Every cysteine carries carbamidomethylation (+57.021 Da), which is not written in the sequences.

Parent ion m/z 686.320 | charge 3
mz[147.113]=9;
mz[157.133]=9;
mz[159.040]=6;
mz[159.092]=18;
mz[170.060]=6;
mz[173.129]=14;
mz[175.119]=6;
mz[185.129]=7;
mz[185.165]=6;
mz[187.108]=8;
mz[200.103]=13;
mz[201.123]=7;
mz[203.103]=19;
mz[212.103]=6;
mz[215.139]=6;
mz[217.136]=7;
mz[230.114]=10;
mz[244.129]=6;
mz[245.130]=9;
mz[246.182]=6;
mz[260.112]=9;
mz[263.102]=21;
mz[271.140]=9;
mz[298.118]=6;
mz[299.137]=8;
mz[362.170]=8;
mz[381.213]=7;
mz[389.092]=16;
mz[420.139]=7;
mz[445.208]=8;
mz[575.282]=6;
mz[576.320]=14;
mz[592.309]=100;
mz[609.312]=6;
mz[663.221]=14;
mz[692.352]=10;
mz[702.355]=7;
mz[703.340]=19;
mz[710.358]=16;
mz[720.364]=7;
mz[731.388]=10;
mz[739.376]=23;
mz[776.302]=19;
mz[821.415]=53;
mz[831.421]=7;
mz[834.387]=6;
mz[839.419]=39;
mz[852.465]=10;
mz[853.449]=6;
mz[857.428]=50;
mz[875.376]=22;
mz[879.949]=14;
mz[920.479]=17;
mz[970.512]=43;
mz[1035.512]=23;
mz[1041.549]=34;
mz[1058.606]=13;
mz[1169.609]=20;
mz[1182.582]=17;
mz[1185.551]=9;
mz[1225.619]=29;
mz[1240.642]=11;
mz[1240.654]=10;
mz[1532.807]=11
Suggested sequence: GADCCVLVFDVTQPNSFK
Confidence: almost certain, 99%
Elemental formula: C89H137N23O29S2 | Monoisotopic mass: 2055.9394 Da | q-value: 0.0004 | Measured neutral mass: 2055.938 Da | Order taken from the database: G1-V6, P14-N15, S16-F17
Fragment matches:
mz[147.113]=9 y_1;
mz[157.133]=9 unknown;
mz[159.040]=6 unknown;
mz[159.092]=18 unknown;
mz[170.060]=6 unknown;
mz[173.129]=14 unknown;
mz[175.119]=6 unknown;
mz[185.129]=7 unknown;
mz[185.165]=6 unknown;
mz[187.108]=8 unknown;
mz[200.103]=13 unknown;
mz[201.123]=7 unknown;
mz[203.103]=19 unknown;
mz[212.103]=6 unknown;
mz[215.139]=6 unknown;
mz[217.136]=7 unknown;
mz[230.114]=10 unknown;
mz[244.129]=6 unknown;
mz[245.130]=9 unknown;
mz[246.182]=6 unknown;
mz[260.112]=9 unknown;
mz[263.102]=21 unknown;
mz[271.140]=9 unknown;
mz[298.118]=6 unknown;
mz[299.137]=8 int PNS;
mz[362.170]=8 int VFD;
mz[381.213]=7 y_3;
mz[389.092]=16 unknown;
mz[420.139]=7 int CCV;
mz[445.208]=8 unknown;
mz[575.282]=6 y_5-NH3;
mz[576.320]=14 unknown;
mz[592.309]=100 y_5;
mz[609.312]=6 unknown;
mz[663.221]=14 b_6;
mz[692.352]=10 unknown;
mz[702.355]=7 y_6-H2O;
mz[703.340]=19 y_6-NH3;
mz[710.358]=16 unknown;
mz[720.364]=7 y_6;
mz[731.388]=10 unknown;
mz[739.376]=23 unknown;
mz[776.302]=19 b_7;
mz[821.415]=53 y_7;
mz[831.421]=7 unknown;
mz[834.387]=6 unknown;
mz[839.419]=39 unknown;
mz[852.465]=10 unknown;
mz[853.449]=6 unknown;
mz[857.428]=50 unknown;
mz[875.376]=22 b_8;
mz[879.949]=14 unknown;
mz[920.479]=17 y_8;
mz[970.512]=43 unknown;
mz[1035.512]=23 y_9;
mz[1041.549]=34 unknown;
mz[1058.606]=13 unknown;
mz[1169.609]=20 unknown;
mz[1182.582]=17 y_10;
mz[1185.551]=9 unknown;
mz[1225.619]=29 unknown;
mz[1240.642]=11 unknown;
mz[1240.654]=10 unknown;
mz[1532.807]=11 unknown

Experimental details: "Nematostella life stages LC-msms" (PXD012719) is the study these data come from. The sample material stems from Nematostella vectensis. The proteins were cleaved with trypsin. The experiment used Q Exactive as its mass spectrometer. Where isotope peaks gave a fragment's charge, it was converted to its singly charged m/z.